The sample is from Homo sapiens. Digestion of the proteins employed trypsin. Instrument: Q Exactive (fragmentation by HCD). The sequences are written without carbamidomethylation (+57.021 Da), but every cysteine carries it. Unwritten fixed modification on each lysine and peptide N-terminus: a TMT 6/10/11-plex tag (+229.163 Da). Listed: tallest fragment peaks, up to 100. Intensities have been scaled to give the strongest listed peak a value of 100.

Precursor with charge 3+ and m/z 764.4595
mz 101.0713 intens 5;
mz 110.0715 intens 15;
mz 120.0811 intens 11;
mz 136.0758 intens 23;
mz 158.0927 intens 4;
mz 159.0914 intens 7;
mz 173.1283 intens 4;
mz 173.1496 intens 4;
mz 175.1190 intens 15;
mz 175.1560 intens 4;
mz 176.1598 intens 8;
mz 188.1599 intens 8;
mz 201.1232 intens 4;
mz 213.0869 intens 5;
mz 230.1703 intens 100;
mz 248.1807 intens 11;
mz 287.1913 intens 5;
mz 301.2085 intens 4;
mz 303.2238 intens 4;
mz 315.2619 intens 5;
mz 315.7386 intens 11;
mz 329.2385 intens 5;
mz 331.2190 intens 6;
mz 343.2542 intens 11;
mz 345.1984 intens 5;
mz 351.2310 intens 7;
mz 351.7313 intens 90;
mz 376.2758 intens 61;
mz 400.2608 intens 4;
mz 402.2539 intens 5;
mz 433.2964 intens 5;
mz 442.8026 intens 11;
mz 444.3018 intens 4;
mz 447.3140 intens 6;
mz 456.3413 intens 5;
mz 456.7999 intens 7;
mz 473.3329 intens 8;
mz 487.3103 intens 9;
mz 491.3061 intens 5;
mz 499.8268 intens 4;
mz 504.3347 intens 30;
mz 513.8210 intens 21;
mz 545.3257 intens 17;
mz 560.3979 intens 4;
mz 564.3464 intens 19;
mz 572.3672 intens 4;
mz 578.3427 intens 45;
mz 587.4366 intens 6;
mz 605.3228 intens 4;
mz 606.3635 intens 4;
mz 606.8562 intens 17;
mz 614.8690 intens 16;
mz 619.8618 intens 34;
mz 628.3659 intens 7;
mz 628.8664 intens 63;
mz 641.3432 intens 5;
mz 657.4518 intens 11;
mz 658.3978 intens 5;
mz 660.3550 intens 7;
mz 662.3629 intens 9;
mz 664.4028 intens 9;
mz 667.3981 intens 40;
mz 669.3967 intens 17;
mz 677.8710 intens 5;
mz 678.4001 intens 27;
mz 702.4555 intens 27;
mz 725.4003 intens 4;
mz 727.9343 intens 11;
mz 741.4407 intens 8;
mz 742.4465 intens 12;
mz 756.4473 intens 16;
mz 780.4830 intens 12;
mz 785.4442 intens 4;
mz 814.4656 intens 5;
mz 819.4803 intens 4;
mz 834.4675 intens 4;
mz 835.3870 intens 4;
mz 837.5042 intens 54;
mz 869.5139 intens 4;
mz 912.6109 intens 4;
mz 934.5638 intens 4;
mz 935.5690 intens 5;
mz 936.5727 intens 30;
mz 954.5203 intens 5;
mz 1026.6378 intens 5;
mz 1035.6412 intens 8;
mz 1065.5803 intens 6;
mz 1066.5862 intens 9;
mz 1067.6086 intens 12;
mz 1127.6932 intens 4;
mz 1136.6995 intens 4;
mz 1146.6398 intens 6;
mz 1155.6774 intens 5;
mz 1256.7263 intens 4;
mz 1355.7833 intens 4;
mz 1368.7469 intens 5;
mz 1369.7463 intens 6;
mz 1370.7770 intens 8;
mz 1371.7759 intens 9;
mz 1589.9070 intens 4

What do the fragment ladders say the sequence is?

The precursor ion (m/z 764.4595, charge 3+) has a neutral mass of 2290.357 Da.

Reading the y ions from the C-terminus, with water plus a proton (19.018) as the start:
y1 376.2758: +357.2580 = K(+229.16)
y2 504.3347: +128.0589 = Q
y3 667.3981: +163.0634 = Y
y4 780.4830: +113.0849 = L/I
y5 837.5042: +57.0212 = G
y6 936.5727: +99.0685 = V
y7 1035.6412: +99.0685 = V
y 1589.9070: +554.2658 = unidentified residues
Remainder from the last y ion to MH+: 701.46 = a gap that could be D + K(+229.16), after taking off the terminal +229.16

In the b series, reading runs from the N-terminus and begins at a proton (1.007):
b2 702.4555: +701.4482 = a gap that could be D + K(+229.16), after taking off the terminal +229.16
b 1026.6378: +324.1823 = unidentified residues
b 1155.6774: +129.0396 = E
b 1256.7263: +101.0489 = T
b 1355.7833: +99.0570 = V

Sequence with mass gaps: <gap 701.4482><gap 324.1823>ETVVGLYQK. L stands for leucine or isoleucine, which have the same mass.

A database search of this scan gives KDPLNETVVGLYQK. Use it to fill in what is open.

- (tmt)-K(tmt)D: calculated 701.448, observed 701.4482
- PLN: calculated 324.180, observed 324.1823
Total: 2290.351 Da calculated, 2290.357 Da from the precursor.

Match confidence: 99%
Explained peaks: immonium Q at 101.07; immonium Y at 136.08; int TV-CO at 173.13; int TV at 201.12; int DP at 213.09; tag ion at 230.17; b2 2+ at 351.73; y1 at 376.28; b3 2+ at 400.26; b4 2+ at 456.80; y2-NH3 at 487.31; y2 at 504.33; b5 2+ at 513.82; b6 2+ at 578.34; b7-H2O 2+ at 619.86; b7 2+ at 628.87; y3 at 667.40; b8-H2O 2+ at 669.40; b8 2+ at 678.40; b2 at 702.46; b9 2+ at 727.93; b10 2+ at 756.45; y4 at 780.48; y5 at 837.50; y6 at 936.57; b5 at 1026.64; y7 at 1035.64; b6 at 1155.68; b7 at 1256.73; b8 at 1355.78; y12 at 1589.91